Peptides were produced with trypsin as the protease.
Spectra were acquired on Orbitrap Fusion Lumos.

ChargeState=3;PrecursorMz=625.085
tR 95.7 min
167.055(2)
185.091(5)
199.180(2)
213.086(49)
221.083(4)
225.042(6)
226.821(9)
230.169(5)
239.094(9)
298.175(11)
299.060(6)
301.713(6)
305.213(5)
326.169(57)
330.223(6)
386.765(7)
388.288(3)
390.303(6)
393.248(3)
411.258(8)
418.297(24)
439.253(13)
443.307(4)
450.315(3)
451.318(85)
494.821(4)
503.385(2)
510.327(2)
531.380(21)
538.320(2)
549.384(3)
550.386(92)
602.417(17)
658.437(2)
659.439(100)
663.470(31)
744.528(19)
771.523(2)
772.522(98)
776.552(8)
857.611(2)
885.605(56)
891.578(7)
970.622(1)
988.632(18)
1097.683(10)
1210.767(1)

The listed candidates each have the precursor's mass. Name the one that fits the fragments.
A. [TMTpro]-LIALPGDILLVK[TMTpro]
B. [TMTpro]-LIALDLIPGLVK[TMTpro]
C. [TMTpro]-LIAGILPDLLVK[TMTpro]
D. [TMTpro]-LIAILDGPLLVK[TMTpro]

Option C: [TMTpro]-LIAGILPDLLVK[TMTpro]. Matching the b and y ions to the spectrum gives 9 for A, 7 for B, 15 for C and 9 for D.

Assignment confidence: very high
Annotation:
b4+ 659.439
b5+ 772.522
y2+ 550.386
y1+ 451.318
int. LPD 326.169
b6+ 885.605
int. PD 213.086
y3+ 663.470
b1+ 418.297
b2+ 531.380
a5+ 744.528
y6+ 988.632
b3+ 602.417
int. ILPD 439.253
b8+ 1097.683
y4+ 776.552
y5+ 891.578
a1+ 390.303
int. PD-CO 185.091
tag ion 305.213
y6++ 494.821
a6+ 857.611
a2+ 503.385
int. PDLLV 538.320
b9+ 1210.767
y6-H2O+ 970.622